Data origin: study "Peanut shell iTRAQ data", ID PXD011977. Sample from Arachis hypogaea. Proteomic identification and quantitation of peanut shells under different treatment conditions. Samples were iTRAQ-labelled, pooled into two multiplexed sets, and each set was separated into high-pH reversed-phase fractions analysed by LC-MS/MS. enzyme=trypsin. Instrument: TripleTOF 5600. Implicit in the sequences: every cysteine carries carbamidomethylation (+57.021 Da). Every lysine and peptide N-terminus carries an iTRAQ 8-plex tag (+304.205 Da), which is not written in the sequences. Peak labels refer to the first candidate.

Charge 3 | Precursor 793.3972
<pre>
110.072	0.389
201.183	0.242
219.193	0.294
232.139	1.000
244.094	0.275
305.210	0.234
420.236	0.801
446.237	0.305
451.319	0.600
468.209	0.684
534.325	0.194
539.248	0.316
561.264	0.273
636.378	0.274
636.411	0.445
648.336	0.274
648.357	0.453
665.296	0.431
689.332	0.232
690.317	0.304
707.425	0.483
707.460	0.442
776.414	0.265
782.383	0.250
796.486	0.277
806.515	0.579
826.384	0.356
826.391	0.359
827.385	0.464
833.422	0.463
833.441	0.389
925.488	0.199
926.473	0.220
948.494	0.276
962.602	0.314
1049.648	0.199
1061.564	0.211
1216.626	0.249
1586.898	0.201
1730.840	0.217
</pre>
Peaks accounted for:
mz,ion
110.072,H immonium
232.139,y2
244.094,int(N(+0.98)GA)
420.236,b1
446.237,y4
561.264,y5
648.357,b3
689.332,y6
776.414,b5
826.384,y7
827.385,y7 isotope
833.422,b6
1216.626,b10-H2O
Possible identities: {"DIN(+0.98)GAGINSSFAVHQDVDGR as its M+1 isotope": "90%"}
Bonds covered: 9 of 19
Precursor neutral mass: 2377.170 Da (M+1 peak)